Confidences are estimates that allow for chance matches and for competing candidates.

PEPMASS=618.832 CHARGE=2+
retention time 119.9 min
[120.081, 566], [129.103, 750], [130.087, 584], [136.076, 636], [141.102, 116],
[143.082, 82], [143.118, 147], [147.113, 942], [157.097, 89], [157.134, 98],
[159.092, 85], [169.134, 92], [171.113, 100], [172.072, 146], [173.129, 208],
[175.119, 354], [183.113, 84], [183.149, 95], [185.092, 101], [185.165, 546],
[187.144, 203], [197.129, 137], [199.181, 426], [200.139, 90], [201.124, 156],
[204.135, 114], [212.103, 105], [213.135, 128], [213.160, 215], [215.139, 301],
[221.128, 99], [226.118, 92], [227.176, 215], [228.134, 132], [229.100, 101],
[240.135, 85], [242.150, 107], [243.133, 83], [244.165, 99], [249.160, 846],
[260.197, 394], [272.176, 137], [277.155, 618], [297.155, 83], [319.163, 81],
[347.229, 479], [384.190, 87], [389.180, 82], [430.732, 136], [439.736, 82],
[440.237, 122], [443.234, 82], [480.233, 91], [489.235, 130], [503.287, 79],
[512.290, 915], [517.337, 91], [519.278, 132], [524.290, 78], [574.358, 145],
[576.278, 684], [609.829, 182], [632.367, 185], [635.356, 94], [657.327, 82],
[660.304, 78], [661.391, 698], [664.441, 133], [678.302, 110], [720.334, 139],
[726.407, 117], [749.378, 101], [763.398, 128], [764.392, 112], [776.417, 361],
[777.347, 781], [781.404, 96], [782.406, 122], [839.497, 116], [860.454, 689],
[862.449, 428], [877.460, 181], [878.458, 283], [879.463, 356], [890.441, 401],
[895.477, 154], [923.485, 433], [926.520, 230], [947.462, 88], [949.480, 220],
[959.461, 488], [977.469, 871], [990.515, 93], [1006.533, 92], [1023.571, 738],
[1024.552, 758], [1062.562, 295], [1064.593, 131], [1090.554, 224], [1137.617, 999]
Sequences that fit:
* (+42.01)-GITFDSGGISIK | strong, 90%
Monoisotopic mass: 1235.6398 Da; Intensity explained: 33%; From protein: Cytosol aminopeptidase (LAP3, P28838); Residues: 283-294; Neutral mass: 1235.649 Da
Identified fragments: 147.113 y1; 260.197 y2; 347.229 y3; 517.337 y5; 574.358 y6; 661.391 y7; 776.417 y8; 923.485 y9; 1137.617 y11; 777.347 b8; 977.469 b10; 1090.554 b11; 129.103 y1-H2O; 130.087 y1-NH3; 443.234 b4-H2O; 609.829 precursor-H2O++; 228.134 int GGI; 120.081 imm. F

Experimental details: The sample derives from Homo sapiens. Sample details: run type: fraction series; strain: HEK293; material: cells; dose: 250 µg peptide; fraction: 05. The digestion used trypsin. Fragmentation method: HCD.